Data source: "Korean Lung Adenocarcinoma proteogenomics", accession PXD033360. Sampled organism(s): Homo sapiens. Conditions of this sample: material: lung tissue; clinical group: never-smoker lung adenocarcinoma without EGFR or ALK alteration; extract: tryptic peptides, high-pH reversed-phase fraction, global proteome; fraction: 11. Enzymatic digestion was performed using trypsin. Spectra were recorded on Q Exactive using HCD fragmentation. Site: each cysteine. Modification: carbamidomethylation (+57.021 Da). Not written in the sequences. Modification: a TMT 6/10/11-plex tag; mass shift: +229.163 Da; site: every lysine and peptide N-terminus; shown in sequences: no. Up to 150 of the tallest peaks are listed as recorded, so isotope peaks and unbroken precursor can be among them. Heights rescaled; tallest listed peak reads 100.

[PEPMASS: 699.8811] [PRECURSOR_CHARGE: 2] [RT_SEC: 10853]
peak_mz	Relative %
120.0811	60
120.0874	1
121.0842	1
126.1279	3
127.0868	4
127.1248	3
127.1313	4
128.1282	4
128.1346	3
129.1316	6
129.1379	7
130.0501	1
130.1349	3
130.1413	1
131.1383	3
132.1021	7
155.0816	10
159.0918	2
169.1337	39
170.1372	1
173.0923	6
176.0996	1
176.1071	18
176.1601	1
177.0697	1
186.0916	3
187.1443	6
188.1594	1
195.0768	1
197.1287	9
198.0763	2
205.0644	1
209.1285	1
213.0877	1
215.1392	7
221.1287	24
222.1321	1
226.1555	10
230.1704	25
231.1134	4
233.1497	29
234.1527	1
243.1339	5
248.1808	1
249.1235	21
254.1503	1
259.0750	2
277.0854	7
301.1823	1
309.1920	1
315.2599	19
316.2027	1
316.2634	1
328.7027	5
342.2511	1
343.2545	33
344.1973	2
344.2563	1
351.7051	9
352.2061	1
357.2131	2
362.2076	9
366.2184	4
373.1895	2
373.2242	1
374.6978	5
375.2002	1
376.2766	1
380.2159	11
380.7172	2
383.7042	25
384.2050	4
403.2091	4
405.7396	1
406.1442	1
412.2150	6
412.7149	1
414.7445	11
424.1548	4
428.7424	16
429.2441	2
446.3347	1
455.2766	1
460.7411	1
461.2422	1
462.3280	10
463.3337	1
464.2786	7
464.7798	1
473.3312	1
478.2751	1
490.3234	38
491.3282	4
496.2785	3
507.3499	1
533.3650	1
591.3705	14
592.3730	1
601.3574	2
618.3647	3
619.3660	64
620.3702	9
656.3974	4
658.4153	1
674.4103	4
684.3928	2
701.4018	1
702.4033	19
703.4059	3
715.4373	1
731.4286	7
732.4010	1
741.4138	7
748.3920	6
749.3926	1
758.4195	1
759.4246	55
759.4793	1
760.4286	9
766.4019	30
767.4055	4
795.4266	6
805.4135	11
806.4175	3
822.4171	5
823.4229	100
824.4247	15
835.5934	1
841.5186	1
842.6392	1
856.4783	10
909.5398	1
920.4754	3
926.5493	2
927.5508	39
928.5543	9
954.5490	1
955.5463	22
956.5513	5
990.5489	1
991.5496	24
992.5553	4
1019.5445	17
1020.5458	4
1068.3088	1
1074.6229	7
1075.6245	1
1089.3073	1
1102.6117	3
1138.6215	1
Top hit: IFEM[+15.9949]GPVFTL, 0.99
Modifications: oxidation on M4 | Monoisotopic mass: 1397.7468 Da | Protein match: Cytochrome c oxidase subunit 2 (MT-CO2, P00403) | Residues: 218-227 | Organism: Homo sapiens | Order taken from the database: none
Peak assignments:
mz,ion
132.1021,y1 +L
233.1497,y2 +T
380.2159,y3 +F
343.2545,b1 +I
490.3234,b2 +F
619.3660,b3 +E
766.4019,b4 +M[+15.9949]
823.4229,b5 +G
920.4754,b6 +P
1019.5445,b7 +V
215.1392,y2-H2O
362.2076,y3-H2O
601.3574,b3-H2O
702.4033,b4-CH4SO
748.3920,b4-H2O
759.4246,b5-CH4SO
805.4135,b5-H2O
856.4783,b6-CH4SO
955.5463,b7-CH4SO
1102.6117,b8-CH4SO
315.2599,a1
462.3280,a2
591.3705,a3
795.4266,a5
991.5496,a7
127.0868,internal GP-CO
155.0816,internal GP
169.1337,internal PV-CO
177.0697,internal M[+15.9949]G-CO
197.1287,internal PV
205.0644,internal M[+15.9949]G
221.1287,internal FT-CO
231.1134,internal FT-H2O
249.1235,internal FT
254.1503,internal GPV
259.0750,internal EM[+15.9949]-H2O
277.0854,internal EM[+15.9949]
344.1973,internal PVF
406.1442,internal FEM[+15.9949]-H2O
424.1548,internal FEM[+15.9949]
120.0811,imm. F
230.1704,cleaved tag
126.1279,reporter ion
127.1248,reporter ion
127.1313,reporter ion
128.1282,reporter ion
128.1346,reporter ion
129.1316,reporter ion
129.1379,reporter ion
130.1349,reporter ion
130.1413,reporter ion
131.1383,reporter ion
121.0842,imm. F 13C
170.1372,internal PV-CO 13C
222.1321,internal FT-CO 13C
234.1527,y2 13C
316.2634,a1 13C
344.2563,b1 13C
463.3337,a2 13C
491.3282,b2 13C
592.3730,a3 13C
620.3702,b3 13C
703.4059,b4-CH4SO 13C
749.3926,b4-H2O 13C
760.4286,b5-CH4SO 13C
767.4055,b4 13C
806.4175,b5-H2O 13C
824.4247,b5 13C
956.5513,b7-CH4SO 13C
992.5553,a7 13C
1020.5458,b7 13C